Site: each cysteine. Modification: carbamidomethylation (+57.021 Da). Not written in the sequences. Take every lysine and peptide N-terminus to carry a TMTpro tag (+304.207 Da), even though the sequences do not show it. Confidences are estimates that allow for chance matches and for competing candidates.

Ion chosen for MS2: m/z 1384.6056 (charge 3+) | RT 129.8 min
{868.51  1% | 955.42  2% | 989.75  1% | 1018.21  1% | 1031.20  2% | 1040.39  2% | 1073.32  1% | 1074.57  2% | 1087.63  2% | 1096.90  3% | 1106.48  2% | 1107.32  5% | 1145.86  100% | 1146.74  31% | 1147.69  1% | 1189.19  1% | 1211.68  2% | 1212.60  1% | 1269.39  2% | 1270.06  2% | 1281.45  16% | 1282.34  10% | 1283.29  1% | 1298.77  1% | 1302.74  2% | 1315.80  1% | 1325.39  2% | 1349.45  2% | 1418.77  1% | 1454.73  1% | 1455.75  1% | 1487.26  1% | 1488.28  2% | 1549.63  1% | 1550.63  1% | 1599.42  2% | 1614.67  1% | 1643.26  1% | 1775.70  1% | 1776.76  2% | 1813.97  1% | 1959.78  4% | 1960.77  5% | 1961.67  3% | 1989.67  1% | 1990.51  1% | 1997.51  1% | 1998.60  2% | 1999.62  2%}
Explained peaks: nothing assigned
Call: unknown
Observed mass: 4150.795 Da

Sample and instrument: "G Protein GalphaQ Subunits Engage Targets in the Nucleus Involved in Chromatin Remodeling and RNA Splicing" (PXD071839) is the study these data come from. Material from Homo sapiens was analysed. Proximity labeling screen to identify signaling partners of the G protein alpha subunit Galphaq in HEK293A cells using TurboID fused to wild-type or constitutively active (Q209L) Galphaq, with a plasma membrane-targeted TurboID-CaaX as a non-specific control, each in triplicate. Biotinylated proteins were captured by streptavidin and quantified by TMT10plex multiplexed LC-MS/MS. Conditions of this sample: strain: HEK293A; material: cells; extract: streptavidin pulldown of biotinylated proteins; multiplexed conditions: Galphaq(Q209L)-TurboID, Galphaq(wild type)-TurboID, TurboID-CaaX control. Digested with trypsin. Fragment spectra were generated by CID and measured on Orbitrap Fusion. Fragments were measured at unit resolution, so match them within 0.5 m/z.